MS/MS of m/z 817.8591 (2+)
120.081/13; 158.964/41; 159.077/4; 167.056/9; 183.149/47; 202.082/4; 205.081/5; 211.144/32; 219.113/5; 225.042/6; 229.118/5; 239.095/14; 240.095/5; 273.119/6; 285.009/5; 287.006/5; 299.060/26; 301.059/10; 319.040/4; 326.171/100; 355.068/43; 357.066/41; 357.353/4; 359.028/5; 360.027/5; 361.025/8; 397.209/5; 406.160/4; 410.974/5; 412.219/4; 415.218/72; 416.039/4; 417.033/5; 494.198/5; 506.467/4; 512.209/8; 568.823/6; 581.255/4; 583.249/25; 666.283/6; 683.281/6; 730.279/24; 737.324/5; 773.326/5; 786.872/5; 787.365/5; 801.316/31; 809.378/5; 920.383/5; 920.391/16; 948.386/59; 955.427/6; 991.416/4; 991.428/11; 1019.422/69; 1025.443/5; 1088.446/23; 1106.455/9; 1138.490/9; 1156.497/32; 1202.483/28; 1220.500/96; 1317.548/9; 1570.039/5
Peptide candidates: {"DTASHAM[Oxidation]AFASNPLDA": "99%"}
PTMs: oxidation on M7
Precursor mass error: -0.4 ppm
Explained intensity: 71%
Backbone bonds with an ion: 11 of 15
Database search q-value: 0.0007
Organism: Candidatus Nitrosocaldus
Neutral mass: 1633.704 Da
Peptide ends: one end was not made by the enzyme
Order not shown by the fragments: D1-H5
Peak assignments: 120.081 imm. F, 159.077 AS internal, 183.149 PL-CO internal, 202.082 SN internal, 205.081 y2, 211.144 PL internal, 219.113 AF internal, 229.118 LD internal, 273.119 ASN internal, 326.171 PLD internal, 397.209 y4-H2O, 412.219 SNPL internal, 415.218 y4, 494.198 b5-H2O, 512.209 b5, 583.249 b6, 666.283 b7-CH4SO, 730.279 b7, 737.324 b8-CH4SO, 773.326 b15++, 801.316 b8, 920.391 a9, 948.386 b9, 955.427 b10-CH4SO, 991.428 a10, 1019.422 b10, 1088.446 b11-H2O, 1106.455 b11, 1156.497 b12-CH4SO, 1202.483 b12-H2O, 1220.500 b12, 1317.548 b13

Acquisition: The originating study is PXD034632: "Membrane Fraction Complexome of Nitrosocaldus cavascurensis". The sample was prepared from Candidatus Nitrosocaldus cavascurensis. The study investigates the subunit composition of the archaeal ammonia monooxygenase (AMO) complex using blue-native PAGE complexome profiling of membrane protein complexes. This dataset covers the thermophilic ammonia-oxidizing archaeon Nitrosocaldus cavascurensis, grown as a bioreactor batch culture; selected gel bands from one membrane preparation were analysed by mass spectrometry. Sample conditions: material: cell membrane fraction; medium: freshwater medium with 1 mM ammonium chloride and 1 mM pyruvate; setting: bioreactor batch culture at 68 °C, pH 7.0; extract: n-dodecyl-beta-D-maltoside solubilized membrane proteins, blue-native PAGE gel bands. Digestion: trypsin. Acquired on Q Exactive HF. Processing: isotope clusters collapsed and converted to charge 1; other peaks left as measured.